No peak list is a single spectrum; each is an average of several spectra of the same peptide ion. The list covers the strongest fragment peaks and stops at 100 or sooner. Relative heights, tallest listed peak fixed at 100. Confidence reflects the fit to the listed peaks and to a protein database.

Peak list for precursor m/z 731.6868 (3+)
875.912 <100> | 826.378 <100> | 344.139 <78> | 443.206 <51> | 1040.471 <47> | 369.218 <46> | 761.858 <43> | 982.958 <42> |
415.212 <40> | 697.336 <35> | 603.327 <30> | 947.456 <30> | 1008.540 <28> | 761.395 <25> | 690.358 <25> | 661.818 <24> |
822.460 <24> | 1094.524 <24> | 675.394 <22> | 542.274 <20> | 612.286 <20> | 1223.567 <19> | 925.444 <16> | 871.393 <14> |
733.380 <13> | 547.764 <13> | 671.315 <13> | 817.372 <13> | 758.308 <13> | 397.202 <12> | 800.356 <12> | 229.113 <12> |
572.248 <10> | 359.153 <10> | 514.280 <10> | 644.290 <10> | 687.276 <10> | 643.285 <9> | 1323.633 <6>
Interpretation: IDDVVEEAVEFADASPHPPR (99%)
PTMs: none | Formula: C96H145N25O34 | Calculated monoisotopic mass: 2192.0386 Da | Intensity explained: 84% | Bonds covered: 15 of 19
Annotation:
229.113,b2
344.139,b3
369.218,y3
415.212,a4
443.206,b4
514.280,a5
542.274,b5
547.764,y10 2+
603.327,y5
612.286,y11 2+
661.818,y12 2+
671.315,b6
690.358,y6
697.336,y13 2+
761.395,y7
761.858,y14 2+
800.356,b7
817.372,y15-H2O 2+
826.378,y15 2+
871.393,b8
875.912,y16 2+
925.444,y17 2+
947.456,y9
982.958,y18 2+
1040.471,y19 2+
1094.524,y10
1223.567,y11

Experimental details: In terms of species, the sample is from Zea mays. The experiment used CID for fragmentation.